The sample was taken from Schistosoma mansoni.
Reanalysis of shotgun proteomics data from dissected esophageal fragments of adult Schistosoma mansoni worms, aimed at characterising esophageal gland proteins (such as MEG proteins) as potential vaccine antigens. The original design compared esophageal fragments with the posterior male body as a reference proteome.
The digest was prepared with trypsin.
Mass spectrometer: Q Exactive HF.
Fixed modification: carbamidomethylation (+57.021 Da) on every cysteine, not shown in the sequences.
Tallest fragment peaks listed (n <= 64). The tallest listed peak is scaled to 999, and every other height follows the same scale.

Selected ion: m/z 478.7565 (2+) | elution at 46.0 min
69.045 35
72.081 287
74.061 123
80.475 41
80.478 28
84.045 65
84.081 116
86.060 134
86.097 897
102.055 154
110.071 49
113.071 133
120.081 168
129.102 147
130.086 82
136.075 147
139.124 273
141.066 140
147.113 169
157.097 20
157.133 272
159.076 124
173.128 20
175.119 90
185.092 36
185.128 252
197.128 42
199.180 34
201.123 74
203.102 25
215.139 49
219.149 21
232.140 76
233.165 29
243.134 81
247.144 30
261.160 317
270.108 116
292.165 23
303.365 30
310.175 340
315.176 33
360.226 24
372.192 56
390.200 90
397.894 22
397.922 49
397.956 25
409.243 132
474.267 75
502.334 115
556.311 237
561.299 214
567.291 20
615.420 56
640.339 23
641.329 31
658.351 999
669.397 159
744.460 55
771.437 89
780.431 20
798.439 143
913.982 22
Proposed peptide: GTELFVYK (almost certain)
Mass error: -3.2 ppm
Matched intensity: 50%
Backbone bonds with an ion: 6 of 7
Protein's organism: Schistosoma mansoni
Fragment assignments:
72.081 → Imm-V
74.061 → Imm-T
84.045 → Imm-E-18
84.081 → Imm-K-17
86.097 → Imm-L/I
102.055 → Imm-E
120.081 → Imm-F
129.102 → y1-18
130.086 → y1-17
136.075 → Imm-Y
141.066 → b2-18
147.113 → y1
159.076 → b2
270.108 → b3-18
292.165 → y2-18
310.175 → y2
360.226 → int. LFV
372.192 → int. ELF-18
390.200 → int. ELF
409.243 → y3
556.311 → y4
669.397 → y5
780.431 → y6-18
798.439 → y6
Probable co-eluting peptide: AIIPSIEGR, 2+, precursor 478.28. Ions: y1 175.119, b2 185.128, y2 232.140, y4 474.267, y5 561.299, y6 658.351, y7 771.437